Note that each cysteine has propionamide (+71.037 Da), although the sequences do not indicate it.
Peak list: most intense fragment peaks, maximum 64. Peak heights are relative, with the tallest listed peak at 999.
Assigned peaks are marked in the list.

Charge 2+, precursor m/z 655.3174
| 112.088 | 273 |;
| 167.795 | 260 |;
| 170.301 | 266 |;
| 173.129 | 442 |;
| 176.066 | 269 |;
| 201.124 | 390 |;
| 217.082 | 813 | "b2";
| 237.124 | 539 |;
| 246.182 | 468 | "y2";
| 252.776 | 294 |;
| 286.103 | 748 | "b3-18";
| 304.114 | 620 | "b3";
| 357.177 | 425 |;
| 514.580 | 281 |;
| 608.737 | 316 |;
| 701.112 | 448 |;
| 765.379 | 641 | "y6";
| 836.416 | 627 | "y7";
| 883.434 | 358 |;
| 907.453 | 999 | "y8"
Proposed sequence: TDSVAAATEW(diox)VK
Probability: 85%
Lower-ranked matches: anything else (15%)
Modified residues: dioxidation on W10
Molecular formula: C56H88N14O22
Monoisotopic mass: 1308.6198 Da
Cleavages seen: 6 of 11
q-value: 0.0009
Protein match: Retinol dehydrogenase 16 (all-trans) (RDH16, A0A3Q1N166)
Observed mass: 1308.620 Da

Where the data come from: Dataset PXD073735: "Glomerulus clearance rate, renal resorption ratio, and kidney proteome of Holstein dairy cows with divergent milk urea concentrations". The sample was prepared from Bos taurus. Conditions of this sample: strain: German Holstein; material: kidney cortex and medulla; medium: total mixed ration, 15% crude protein. The proteins had been digested by trypsin. These spectra were measured on Q Exactive HF.